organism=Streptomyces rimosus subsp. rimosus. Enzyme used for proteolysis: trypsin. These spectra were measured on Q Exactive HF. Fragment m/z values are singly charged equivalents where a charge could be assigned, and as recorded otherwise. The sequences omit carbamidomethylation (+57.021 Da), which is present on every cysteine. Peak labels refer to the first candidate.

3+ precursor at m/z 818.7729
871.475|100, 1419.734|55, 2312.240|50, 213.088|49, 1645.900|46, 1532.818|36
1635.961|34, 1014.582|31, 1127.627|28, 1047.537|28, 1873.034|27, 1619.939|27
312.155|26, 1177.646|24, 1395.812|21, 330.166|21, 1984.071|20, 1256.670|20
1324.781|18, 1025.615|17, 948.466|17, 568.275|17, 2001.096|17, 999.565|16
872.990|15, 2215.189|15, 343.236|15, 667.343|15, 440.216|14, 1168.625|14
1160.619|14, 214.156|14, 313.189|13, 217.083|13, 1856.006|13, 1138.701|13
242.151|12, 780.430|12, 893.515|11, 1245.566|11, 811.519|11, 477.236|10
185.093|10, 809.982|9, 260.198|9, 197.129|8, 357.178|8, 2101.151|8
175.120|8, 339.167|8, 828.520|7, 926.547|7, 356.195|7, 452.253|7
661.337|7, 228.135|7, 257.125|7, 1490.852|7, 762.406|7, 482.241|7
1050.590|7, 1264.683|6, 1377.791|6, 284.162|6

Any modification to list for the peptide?
No reportable modification.

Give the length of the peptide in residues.
23 amino acid residues.

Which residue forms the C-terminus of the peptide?
Lysine [K].

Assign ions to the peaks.
185.093 internal PD-CO | 197.129 internal PV | 213.088 internal PD | 228.135 internal VQ | 257.125 internal QQ | 312.155 internal PDV | 343.236 y3 | 356.195 internal VQQ | 440.216 internal PDVQ | 568.275 internal PDVQQ | 661.337 y6 | 667.343 internal PDVQQV | 871.475 y8 | 872.990 y16²⁺ | 999.565 y9 | 1047.537 b20-H2O²⁺ | 1050.590 y19²⁺ | 1127.627 y11 | 1256.670 y12 | 1419.734 y13 | 1532.818 y14 | 1645.900 y15 | 1856.006 y17-NH3 | 1873.034 y17 | 1984.071 y18-NH3 | 2001.096 y18 | 2215.189 y20 | 2312.240 y21

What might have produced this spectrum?
AAPDVQQVLLYEGAKPLGTCPVK
Est. probability: 99%
Next best: none found